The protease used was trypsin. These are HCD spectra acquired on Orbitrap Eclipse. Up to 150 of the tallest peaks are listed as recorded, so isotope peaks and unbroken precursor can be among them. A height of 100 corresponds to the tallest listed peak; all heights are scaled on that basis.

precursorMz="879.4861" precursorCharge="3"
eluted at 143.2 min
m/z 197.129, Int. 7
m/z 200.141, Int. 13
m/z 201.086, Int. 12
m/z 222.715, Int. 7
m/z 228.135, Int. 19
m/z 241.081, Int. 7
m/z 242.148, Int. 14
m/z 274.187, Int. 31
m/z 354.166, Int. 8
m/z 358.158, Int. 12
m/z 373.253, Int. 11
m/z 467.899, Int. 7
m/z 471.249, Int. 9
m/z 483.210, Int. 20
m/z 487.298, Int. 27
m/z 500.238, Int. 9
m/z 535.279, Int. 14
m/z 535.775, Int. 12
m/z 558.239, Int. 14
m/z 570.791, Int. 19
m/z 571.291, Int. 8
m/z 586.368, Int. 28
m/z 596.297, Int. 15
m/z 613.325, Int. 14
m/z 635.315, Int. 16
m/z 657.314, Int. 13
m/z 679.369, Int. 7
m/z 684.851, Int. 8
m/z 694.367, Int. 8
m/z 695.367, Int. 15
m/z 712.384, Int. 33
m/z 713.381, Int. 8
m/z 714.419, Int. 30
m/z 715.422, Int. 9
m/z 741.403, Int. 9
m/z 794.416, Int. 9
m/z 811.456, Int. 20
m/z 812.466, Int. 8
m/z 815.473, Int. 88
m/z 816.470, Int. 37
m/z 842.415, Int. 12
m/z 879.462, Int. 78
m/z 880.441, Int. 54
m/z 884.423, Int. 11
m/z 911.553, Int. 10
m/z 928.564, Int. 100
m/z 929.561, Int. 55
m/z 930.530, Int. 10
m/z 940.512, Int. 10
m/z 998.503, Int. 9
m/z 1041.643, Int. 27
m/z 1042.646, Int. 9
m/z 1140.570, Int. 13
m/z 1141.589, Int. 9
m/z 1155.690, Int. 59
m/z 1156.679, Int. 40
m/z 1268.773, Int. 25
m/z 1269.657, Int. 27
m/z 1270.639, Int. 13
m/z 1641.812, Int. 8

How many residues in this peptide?
The peptide is 23 residues long.

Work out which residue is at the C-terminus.
The residue is arginine (R).

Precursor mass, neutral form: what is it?
First m/z − 1.00728, then × 3: 2635.436 Da.

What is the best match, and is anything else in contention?
QLEELVVEEAEVLNILTQVNVVR
Assignment confidence: 99%

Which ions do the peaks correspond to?
* 274.19 = y2
* 373.25 = y3
* 487.30 = y4
* 586.37 = y5
* 714.42 = y6
* 815.47 = y7
* 928.56 = y8
* 1041.64 = y9
* 1155.69 = y10
* 1268.77 = y11
* 242.15 = b2
* 500.24 = b4
* 613.33 = b5
* 712.38 = b6
* 811.46 = b7
* 940.51 = b8
* 1140.57 = b10
* 354.17 = b3-17
* 483.21 = b4-17
* 596.30 = b5-17
* 694.37 = b6-18
* 695.37 = b6-17
* 794.42 = b7-17
* 200.14 = LN-28 internal
* 201.09 = EA internal
* 228.14 = LN internal
* 358.16 = VEE internal
* 471.25 = EELV internal
* 715.42 = y6 isotope
* 812.47 = b7 isotope
* 816.47 = y7 isotope
* 929.56 = y8 isotope
* 1042.65 = y9 isotope

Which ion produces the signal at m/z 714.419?
m/z: 714.419 | Ion: y6 | Description: the last 6 residues (QVNVVR), charge 1+

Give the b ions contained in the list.
b2, b4, b5, b6, b7, b8 and b10.